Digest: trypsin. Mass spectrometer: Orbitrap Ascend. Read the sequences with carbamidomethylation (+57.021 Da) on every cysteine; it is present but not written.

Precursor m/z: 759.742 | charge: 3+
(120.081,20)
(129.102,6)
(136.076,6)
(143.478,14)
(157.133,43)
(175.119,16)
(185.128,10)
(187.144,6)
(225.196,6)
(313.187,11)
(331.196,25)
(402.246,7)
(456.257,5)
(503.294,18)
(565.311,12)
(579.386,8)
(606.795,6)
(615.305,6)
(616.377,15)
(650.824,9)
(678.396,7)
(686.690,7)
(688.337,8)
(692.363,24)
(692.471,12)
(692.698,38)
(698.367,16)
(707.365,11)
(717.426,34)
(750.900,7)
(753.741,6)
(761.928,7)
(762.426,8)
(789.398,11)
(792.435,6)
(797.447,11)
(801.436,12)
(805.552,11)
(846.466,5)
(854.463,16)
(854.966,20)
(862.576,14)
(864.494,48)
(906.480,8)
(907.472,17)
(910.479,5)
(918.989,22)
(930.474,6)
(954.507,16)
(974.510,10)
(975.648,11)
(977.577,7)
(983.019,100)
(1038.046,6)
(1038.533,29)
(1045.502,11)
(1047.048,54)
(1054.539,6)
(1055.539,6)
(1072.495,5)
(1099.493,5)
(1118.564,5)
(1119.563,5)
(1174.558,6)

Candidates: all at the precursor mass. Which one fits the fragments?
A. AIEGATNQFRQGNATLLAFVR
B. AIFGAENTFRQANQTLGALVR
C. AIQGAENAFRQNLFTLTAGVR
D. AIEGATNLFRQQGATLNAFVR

The peptide is AIQGAENAFRQNLFTLTAGVR (C). Matched b and y ions stand at 3 for A, 3 for B, 18 for C and 3 for D.

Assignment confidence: 99%
Assignments: Imm-F (120.081) | a2 (157.133) | y1 (175.119) | b2 (185.128) | b3 (313.187) | y4 (402.246) | y5 (503.294) | y6 (616.377) | b12++ (650.824) | y19+++ (698.367) | b13++ (707.365) | y7 (717.426) | precursor-H2O+++ (753.741) | y13++ (761.928) | y13++ isotope (762.426) | y14++ (797.447) | y15++ (854.463) | y15++ isotope (854.966) | y8 (864.494) | y16-NH3++ (910.479) | y16++ (918.989) | y17++ (954.507) | y18-NH3++ (974.510) | y9 (977.577) | y18++ (983.019) | y19-H2O++ (1038.046) | y19-NH3++ (1038.533) | y19++ (1047.048)